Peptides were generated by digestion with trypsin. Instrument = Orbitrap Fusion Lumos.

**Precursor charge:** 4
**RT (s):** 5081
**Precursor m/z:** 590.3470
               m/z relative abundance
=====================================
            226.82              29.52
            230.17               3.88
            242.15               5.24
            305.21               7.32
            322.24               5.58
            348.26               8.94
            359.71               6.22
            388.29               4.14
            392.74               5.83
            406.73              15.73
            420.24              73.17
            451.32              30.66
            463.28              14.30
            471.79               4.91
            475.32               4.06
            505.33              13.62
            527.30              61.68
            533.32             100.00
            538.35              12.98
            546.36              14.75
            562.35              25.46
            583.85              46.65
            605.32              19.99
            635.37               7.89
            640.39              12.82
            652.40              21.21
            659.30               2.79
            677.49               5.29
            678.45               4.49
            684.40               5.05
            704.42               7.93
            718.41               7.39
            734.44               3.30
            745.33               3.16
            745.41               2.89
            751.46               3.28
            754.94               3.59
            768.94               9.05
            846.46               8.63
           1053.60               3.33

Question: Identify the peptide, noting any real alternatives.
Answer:
1. [TMTpro]-LEHQLQLLQEAVNSK[TMTpro], 99%

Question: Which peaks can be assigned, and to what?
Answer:
451.32  y1
538.35  y2
652.40  y3
751.46  y4
684.40  b3
406.73  b4²⁺
463.28  b5²⁺
1053.60  b6
527.30  b6²⁺
583.85  b7²⁺
640.39  b8²⁺
704.42  b9²⁺
768.94  b10²⁺
635.37  y3-NH3
734.44  y4-NH3
242.15  internal QL
305.21  intact tag

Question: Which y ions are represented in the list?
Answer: y1, y2, y3 and y4.

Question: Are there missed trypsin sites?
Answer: No site was missed.